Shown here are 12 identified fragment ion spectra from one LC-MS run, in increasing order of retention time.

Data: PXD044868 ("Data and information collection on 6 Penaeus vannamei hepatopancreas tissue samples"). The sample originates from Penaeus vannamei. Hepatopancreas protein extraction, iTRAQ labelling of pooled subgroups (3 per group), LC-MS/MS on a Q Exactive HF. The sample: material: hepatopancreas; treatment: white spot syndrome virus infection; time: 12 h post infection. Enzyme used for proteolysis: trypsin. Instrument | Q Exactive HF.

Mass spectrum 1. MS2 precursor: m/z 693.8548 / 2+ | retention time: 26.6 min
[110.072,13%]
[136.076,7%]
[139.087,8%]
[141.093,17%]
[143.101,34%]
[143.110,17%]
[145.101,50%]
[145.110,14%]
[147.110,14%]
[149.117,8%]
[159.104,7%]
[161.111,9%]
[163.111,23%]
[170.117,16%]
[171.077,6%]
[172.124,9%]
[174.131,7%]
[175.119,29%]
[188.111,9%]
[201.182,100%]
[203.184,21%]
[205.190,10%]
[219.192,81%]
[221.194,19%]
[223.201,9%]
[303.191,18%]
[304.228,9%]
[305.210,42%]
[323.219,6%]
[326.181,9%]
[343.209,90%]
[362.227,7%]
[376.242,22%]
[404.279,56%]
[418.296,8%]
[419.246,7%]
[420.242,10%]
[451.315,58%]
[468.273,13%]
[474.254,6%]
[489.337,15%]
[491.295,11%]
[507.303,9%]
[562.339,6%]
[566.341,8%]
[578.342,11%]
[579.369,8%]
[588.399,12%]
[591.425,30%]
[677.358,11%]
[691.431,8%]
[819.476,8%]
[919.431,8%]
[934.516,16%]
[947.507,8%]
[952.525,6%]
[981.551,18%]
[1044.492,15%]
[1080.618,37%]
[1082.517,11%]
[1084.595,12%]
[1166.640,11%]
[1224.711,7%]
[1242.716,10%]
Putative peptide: (+304.21)-YSTMAADPAR (prob. 0.90)
Matched intensity: 14%
What each peak is: y1 = 175.12, y3 = 343.21, y9 = 919.43, b1 = 468.27, b7 = 1044.49, y3-17 = 326.18, imm(Y) = 136.08

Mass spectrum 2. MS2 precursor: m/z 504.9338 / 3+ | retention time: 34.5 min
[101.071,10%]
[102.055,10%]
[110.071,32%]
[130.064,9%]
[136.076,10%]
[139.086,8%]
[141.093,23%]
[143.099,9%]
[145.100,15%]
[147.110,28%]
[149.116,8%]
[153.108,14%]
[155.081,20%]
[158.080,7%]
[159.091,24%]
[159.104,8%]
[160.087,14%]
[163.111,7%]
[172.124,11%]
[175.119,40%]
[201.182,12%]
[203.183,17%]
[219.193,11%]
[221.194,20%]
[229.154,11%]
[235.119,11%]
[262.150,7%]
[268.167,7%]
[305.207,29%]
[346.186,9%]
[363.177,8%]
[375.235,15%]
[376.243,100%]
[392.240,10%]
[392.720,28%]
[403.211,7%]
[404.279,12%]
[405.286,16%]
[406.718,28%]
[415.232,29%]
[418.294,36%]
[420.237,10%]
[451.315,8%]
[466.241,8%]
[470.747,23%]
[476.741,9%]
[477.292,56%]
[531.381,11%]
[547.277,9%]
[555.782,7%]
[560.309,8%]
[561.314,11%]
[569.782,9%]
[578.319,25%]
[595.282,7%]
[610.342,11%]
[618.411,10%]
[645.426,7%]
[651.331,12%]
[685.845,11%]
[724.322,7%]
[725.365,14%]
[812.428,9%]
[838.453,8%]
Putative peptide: (+304.21)-DRDNFWISR (prob. 0.99)
Matched intensity: 16%
What each peak is: y1 = 175.12, y2 = 262.15, y3 = 375.24, y4 = 561.31, y8^2+ = 547.28, b1 = 420.24, b3^2+ = 346.19, b4^2+ = 403.21, b5^2+ = 476.74, b6^2+ = 569.78, a1 = 392.24, imm(W) = 159.09

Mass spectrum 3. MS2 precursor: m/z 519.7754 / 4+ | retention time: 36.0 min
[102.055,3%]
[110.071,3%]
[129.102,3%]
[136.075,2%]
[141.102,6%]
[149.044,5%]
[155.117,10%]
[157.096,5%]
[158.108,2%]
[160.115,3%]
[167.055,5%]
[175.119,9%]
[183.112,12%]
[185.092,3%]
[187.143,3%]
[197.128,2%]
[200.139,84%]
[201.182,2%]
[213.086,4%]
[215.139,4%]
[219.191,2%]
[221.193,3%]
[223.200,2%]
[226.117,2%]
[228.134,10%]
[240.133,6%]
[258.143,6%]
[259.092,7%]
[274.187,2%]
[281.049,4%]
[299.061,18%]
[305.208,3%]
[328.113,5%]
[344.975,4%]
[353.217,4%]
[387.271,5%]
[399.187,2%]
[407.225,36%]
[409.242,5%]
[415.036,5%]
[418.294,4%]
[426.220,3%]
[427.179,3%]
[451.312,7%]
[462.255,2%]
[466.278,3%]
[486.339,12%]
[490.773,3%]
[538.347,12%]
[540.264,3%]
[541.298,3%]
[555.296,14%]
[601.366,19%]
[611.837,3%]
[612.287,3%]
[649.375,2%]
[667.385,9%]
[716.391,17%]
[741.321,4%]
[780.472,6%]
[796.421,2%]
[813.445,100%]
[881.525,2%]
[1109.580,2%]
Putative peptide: (+304.21)-LRQDYEILEGEHNR (prob. 0.90)
Matched intensity: 12%
What each peak is: y1 = 175.12, y3 = 426.22, y5 = 612.29, y6 = 741.32, b1 = 418.29, b4^2+ = 409.24, b5^2+ = 490.77, b6 = 1109.58, b6^2+ = 555.30, b7^2+ = 611.84, y9-17^2+ = 540.26, imm(E) = 102.06, imm(H) = 110.07, imm(Y) = 136.08, intact tag = 305.21

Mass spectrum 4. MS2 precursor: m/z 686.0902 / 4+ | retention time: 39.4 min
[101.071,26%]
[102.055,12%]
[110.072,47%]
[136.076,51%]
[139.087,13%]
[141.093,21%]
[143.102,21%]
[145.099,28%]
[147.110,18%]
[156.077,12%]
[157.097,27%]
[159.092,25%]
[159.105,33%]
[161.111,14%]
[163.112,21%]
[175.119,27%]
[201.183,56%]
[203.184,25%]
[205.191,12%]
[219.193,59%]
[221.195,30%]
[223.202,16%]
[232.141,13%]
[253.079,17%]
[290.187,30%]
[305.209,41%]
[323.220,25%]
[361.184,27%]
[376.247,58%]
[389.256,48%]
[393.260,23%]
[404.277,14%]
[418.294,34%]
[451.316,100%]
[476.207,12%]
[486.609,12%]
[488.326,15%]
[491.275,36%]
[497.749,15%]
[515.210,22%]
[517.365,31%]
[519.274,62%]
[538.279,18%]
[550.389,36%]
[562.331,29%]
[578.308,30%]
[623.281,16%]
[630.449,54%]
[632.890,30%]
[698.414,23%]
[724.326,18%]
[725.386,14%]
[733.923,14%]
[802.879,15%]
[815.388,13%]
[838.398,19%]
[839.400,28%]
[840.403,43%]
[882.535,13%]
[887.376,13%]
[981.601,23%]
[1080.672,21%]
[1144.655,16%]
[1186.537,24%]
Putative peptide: (+304.21)-IFAWPHRDNNGIEYTFDEGR (prob. 0.99)
Matched intensity: 23%
What each peak is: y1 = 175.12, y2 = 232.14, y3 = 361.18, y4 = 476.21, y5 = 623.28, y6 = 724.33, y7 = 887.38, y10 = 1186.54, b1 = 418.29, b10^3+ = 519.27, b11^3+ = 538.28, imm(E) = 102.06, imm(H) = 110.07, imm(Y) = 136.08, imm(W) = 159.09

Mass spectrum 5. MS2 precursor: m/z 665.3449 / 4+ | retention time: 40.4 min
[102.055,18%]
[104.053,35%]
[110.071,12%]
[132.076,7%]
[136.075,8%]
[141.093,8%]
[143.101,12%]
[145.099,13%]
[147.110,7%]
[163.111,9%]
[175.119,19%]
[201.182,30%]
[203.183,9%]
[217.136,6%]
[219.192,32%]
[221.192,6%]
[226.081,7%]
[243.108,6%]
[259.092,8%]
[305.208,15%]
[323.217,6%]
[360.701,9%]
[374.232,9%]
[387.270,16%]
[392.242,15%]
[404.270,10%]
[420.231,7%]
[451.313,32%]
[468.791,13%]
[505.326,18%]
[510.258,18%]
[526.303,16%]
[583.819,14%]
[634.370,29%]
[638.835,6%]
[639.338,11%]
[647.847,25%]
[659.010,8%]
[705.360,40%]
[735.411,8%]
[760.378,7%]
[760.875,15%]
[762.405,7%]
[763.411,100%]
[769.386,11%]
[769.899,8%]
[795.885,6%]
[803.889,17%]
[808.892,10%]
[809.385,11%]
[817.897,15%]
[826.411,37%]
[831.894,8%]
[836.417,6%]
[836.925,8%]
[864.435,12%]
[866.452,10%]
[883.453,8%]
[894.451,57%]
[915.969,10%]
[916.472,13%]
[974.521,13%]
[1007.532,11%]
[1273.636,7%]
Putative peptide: (+304.21)-SLEEMINQDQDDESLRK(+304.21) (prob. 0.99)
Matched intensity: 57%
What each peak is: y1 = 451.31, y4^2+ = 404.27, y5^2+ = 468.79, y6^2+ = 526.30, y7^2+ = 583.82, y8^2+ = 647.85, y9^2+ = 705.36, y10^2+ = 769.39, y11^2+ = 826.41, b1 = 392.24, b2 = 505.33, b3 = 634.37, b4 = 763.41, b5 = 894.45, b6 = 1007.53, y8-18^2+ = 638.84, y8-17^2+ = 639.34, y10-18^2+ = 760.38, y10-17^2+ = 760.88, y11-17^2+ = 817.90, a4 = 735.41, a5 = 866.45, internal NQ = 243.11, internal EE = 259.09, imm(E) = 102.06, imm(M) = 104.05

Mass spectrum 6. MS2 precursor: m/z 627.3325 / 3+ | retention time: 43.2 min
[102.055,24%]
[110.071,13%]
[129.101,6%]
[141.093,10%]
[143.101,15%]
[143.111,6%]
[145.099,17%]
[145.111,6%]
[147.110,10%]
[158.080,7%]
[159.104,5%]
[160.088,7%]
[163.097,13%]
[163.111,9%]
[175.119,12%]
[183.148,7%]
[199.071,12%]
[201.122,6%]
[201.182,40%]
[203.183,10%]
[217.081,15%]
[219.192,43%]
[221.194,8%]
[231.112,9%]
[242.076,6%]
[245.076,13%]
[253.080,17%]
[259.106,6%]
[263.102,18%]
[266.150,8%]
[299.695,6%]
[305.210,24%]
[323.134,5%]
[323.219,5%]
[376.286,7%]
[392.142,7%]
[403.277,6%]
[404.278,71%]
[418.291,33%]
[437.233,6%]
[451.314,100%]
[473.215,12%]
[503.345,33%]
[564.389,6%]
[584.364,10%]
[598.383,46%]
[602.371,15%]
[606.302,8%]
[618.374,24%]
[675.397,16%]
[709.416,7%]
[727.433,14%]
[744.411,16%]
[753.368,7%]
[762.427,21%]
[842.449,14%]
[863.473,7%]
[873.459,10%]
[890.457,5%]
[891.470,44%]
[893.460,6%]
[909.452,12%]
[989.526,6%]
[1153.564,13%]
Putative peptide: (+304.21)-VVDGSEFDEFK(+304.21) (prob. 0.99)
Matched intensity: 57%
What each peak is: y1 = 451.31, y2 = 598.38, y2^2+ = 299.70, y3 = 727.43, y4 = 842.45, y5 = 989.53, b1 = 404.28, b2 = 503.35, b3 = 618.37, b4 = 675.40, b5 = 762.43, b6 = 891.47, b8 = 1153.56, y3-18 = 709.42, b5-18 = 744.41, b6-18 = 873.46, a1 = 376.29, a6 = 863.47, internal SE-18 = 199.07, internal SE = 217.08, internal DE = 245.08, internal FD = 263.10, internal EFD = 392.14, imm(E) = 102.06, intact tag = 305.21

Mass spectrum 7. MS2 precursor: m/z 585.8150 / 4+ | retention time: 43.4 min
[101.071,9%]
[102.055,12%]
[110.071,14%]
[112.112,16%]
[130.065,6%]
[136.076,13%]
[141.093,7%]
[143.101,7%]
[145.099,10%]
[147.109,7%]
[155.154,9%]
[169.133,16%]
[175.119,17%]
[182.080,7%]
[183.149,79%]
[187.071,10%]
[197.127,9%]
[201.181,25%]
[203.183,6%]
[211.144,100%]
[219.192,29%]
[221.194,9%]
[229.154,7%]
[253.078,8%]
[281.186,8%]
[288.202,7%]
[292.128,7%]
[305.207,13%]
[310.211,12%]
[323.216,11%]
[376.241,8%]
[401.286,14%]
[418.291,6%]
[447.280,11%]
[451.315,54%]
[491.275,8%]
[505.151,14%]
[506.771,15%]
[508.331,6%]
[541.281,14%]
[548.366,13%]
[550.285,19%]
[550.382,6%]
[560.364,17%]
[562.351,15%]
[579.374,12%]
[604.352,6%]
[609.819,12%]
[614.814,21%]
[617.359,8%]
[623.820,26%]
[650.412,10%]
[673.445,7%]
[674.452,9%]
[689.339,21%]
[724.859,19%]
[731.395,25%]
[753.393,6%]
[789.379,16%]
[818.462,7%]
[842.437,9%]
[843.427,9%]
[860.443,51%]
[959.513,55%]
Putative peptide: (+304.21)-QIAEHESFMAELAQK(+304.21) (prob. 0.98)
Matched intensity: 27%
What each peak is: y1 = 451.32, y2 = 579.37, y3 = 650.41, b6^2+ = 506.77, b7^2+ = 550.29, b8^2+ = 623.82, b9^2+ = 689.34, b10^2+ = 724.86, b11^2+ = 789.38, y2-17 = 562.35, b7-18^2+ = 541.28, b8-18^2+ = 614.81, imm(Q) = 101.07, imm(E) = 102.06, imm(H) = 110.07

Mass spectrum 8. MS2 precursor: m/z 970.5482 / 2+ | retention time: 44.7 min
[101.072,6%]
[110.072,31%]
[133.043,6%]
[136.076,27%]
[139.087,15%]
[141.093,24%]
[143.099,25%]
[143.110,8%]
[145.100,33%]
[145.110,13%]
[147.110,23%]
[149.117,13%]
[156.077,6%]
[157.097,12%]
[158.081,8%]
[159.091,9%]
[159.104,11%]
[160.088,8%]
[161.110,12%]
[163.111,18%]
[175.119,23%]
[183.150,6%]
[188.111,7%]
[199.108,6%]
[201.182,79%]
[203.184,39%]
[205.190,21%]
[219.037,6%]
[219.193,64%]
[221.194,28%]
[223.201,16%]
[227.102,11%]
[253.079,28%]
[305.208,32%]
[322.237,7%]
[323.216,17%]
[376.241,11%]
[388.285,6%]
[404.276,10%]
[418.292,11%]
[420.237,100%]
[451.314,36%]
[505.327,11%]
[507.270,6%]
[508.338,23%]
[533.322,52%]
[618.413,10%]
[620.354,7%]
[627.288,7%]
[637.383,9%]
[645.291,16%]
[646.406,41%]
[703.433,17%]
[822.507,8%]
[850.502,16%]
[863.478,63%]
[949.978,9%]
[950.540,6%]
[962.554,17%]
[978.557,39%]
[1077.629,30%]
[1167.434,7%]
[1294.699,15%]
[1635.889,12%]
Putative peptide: (+304.21)-DLIGFQVPEEGK(+304.21) (prob. 0.99)
Matched intensity: 39%
What each peak is: y1 = 451.31, y2 = 508.34, y3 = 637.38, y5 = 863.48, y6 = 962.55, y9 = 1294.70, b1 = 420.24, b2 = 533.32, b3 = 646.41, b4 = 703.43, b5 = 850.50, b6 = 978.56, b7 = 1077.63, y3-17 = 620.35, a2 = 505.33, a3 = 618.41, a5 = 822.51, imm(Q) = 101.07

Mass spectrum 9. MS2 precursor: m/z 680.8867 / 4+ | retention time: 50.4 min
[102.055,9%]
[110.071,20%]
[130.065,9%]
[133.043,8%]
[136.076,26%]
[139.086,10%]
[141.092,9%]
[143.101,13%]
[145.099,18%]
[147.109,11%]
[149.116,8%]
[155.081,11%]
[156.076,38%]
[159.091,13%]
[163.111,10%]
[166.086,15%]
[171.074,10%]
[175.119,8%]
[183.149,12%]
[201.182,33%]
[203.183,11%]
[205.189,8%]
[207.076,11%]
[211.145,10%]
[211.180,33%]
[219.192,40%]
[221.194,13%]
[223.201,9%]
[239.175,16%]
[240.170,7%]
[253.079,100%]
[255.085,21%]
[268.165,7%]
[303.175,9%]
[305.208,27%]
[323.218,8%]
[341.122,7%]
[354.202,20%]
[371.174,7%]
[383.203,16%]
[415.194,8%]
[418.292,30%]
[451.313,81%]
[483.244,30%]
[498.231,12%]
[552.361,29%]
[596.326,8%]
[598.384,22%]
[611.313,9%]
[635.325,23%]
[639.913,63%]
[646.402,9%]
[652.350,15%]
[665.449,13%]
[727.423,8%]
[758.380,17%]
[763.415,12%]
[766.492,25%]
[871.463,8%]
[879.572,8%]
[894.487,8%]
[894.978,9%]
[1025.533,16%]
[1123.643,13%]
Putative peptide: (+304.21)-LLDSLK(+304.21)PLC(+57.02)SEEEFK(+304.21) (prob. 0.90)
Matched intensity: 22%
What each peak is: y1 = 451.31, y2 = 598.38, y3 = 727.42, b1 = 418.29, b3 = 646.40, b6^2+ = 639.91, imm(E) = 102.06, imm(C(cam)) = 133.04, intact tag = 305.21

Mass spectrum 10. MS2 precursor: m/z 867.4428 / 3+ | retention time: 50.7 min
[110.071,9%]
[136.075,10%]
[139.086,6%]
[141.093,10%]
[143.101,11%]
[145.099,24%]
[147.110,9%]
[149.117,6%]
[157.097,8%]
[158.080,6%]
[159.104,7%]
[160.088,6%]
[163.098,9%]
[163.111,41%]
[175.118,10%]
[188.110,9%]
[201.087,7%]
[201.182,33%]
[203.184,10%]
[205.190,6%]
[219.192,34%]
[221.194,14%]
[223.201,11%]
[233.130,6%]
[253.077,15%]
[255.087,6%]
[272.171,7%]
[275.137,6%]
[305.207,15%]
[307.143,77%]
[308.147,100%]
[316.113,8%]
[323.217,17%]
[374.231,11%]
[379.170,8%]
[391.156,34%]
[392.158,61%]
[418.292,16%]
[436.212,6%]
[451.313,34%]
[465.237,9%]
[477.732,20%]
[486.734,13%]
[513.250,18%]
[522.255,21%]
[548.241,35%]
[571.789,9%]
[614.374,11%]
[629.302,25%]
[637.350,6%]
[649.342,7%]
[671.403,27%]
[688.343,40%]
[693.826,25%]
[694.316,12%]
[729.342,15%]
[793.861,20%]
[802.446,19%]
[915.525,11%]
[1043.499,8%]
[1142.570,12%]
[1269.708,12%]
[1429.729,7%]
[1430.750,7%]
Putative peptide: (+304.21)-HDDAQTAVDEAEVIMGYK(+304.21) (prob. 0.99)
Matched intensity: 29%
What each peak is: y1 = 451.31, y2 = 614.37, y3 = 671.40, y4 = 802.45, y5 = 915.53, b5^2+ = 436.21, b6^2+ = 486.73, b7 = 1043.50, b7^2+ = 522.26, b8 = 1142.57, b8^2+ = 571.79, b9^2+ = 629.30, b10^2+ = 693.83, b11^2+ = 729.34, b12^2+ = 793.86, b6-18^2+ = 477.73, b7-18^2+ = 513.25, internal DEA = 316.11, imm(H) = 110.07, imm(Y) = 136.08

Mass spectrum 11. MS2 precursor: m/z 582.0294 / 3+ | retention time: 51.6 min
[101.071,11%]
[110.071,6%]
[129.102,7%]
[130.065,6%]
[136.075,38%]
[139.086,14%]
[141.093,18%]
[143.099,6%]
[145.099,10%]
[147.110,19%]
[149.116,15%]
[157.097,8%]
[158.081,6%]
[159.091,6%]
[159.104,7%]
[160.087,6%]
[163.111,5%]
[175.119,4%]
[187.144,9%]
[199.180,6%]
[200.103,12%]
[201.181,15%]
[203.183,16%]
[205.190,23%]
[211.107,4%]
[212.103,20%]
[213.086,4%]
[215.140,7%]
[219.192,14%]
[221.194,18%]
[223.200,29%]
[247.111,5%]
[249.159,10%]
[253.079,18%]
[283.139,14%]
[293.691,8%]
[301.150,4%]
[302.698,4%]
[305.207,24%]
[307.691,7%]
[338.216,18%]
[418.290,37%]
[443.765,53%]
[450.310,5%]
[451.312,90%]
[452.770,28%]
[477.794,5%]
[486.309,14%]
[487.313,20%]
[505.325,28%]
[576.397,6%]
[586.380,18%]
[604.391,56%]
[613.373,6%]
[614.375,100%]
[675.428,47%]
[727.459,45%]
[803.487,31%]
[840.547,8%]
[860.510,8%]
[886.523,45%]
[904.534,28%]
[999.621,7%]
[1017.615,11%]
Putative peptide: (+304.21)-LSVAQTLLYK(+304.21) (prob. 0.99)
Matched intensity: 56%
What each peak is: y1 = 451.31, y2 = 614.38, y2^2+ = 307.69, y3 = 727.46, y4 = 840.55, b1 = 418.29, b2 = 505.33, b3 = 604.39, b4 = 675.43, b5 = 803.49, b6 = 904.53, b7 = 1017.62, b2-18 = 487.31, b3-18 = 586.38, b6-18 = 886.52, a3 = 576.40, internal AQ = 200.10, internal AQT-18 = 283.14, internal AQT = 301.15, imm(Q) = 101.07, imm(Y) = 136.08

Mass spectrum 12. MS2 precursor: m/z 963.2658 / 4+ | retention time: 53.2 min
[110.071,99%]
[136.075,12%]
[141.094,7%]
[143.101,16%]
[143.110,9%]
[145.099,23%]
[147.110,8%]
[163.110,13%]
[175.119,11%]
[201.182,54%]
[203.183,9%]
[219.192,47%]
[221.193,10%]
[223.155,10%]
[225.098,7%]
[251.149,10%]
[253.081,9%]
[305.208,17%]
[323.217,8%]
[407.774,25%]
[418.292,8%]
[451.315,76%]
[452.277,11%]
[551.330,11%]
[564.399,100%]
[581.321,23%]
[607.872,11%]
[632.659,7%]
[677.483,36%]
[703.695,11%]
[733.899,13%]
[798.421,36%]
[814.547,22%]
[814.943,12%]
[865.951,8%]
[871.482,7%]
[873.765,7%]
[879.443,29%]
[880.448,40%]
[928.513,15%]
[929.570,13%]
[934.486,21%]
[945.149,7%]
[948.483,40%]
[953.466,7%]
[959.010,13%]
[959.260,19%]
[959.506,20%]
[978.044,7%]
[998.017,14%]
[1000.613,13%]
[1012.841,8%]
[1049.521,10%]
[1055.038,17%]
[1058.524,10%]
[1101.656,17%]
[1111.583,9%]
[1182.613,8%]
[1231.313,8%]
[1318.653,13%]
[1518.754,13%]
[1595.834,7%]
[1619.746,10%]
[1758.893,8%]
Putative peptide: (+304.21)-FEPIRDYLQEYHVNLGQNDITADHIIK(+304.21) (prob. 0.99)
Matched intensity: 68%
What each peak is: y1 = 451.32, y2 = 564.40, y3 = 677.48, y4 = 814.55, y4^2+ = 407.77, y5 = 929.57, y6 = 1000.61, y7 = 1101.66, y7^2+ = 551.33, y8^2+ = 607.87, y12^2+ = 814.94, y13^2+ = 871.48, y14^2+ = 928.51, y15^2+ = 978.04, b1 = 452.28, b2 = 581.32, b9^2+ = 733.90, b10 = 1595.83, b10^2+ = 798.42, b11 = 1758.89, b12^2+ = 948.48, b12^3+ = 632.66, b13^2+ = 998.02, b14^2+ = 1055.04, b14^3+ = 703.70, b15^2+ = 1111.58, b19^2+ = 1318.65, b19^3+ = 879.44, b23^2+ = 1518.75, b23^3+ = 1012.84, b24^3+ = 1058.52, prec-17^4+ = 959.01, internal HI-28 = 223.16, internal HI = 251.15, imm(H) = 110.07, imm(Y) = 136.08, prec-17^4+ isotope = 959.26, prec-17^4+ 2nd isotope = 959.51